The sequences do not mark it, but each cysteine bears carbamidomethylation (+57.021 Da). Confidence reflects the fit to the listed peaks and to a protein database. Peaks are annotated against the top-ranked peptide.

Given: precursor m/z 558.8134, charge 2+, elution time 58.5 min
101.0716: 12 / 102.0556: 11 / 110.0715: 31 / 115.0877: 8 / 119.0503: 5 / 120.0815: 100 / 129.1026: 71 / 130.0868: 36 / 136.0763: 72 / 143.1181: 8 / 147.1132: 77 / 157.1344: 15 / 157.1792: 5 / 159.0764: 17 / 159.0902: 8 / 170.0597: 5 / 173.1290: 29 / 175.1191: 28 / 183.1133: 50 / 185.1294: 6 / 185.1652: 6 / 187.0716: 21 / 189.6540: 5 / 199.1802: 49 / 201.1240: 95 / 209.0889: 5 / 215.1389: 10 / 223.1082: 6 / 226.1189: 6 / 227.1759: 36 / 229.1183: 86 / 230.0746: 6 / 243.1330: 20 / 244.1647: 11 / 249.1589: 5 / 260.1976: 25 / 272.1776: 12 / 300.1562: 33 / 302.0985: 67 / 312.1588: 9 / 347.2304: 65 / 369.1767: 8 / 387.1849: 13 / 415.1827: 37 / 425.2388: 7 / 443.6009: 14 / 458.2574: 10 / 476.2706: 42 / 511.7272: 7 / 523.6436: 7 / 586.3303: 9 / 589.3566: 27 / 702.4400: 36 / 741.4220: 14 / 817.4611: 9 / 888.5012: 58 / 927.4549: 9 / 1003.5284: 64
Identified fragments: 147.1132 (y1 +K), 260.1976 (y2 +L), 347.2304 (y3 +S), 476.2706 (y4 +E), 589.3566 (y5 +L), 702.4400 (y6 +L), 817.4611 (y7 +D), 888.5012 (y8 +A), 1003.5284 (y9 +D), 229.1183 (b2 +ID), 300.1562 (b3 +A), 415.1827 (b4 +D), 129.1026 (y1-H2O), 130.0868 (y1-NH3), 458.2574 (y4-H2O), 201.1240 (a2), 387.1849 (a4), 159.0764 (internal DA-CO), 187.0716 (internal DA), 199.1802 (internal LL-CO), 215.1389 (internal LE-CO), 227.1759 (internal LL), 243.1330 (internal LE), 302.0985 (internal DAD), 102.0556 (immonium E)
Sequence: IDADLLESLK
How sure: confident
Elemental formula: C49H85N11O18; Mass error: +4.3 ppm; Cleavages seen: 9 of 9; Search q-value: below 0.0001

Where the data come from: Recorded for this sample: material: cell pellet. Peptides were generated by digestion with trypsin. Acquisition instrument: Q Exactive.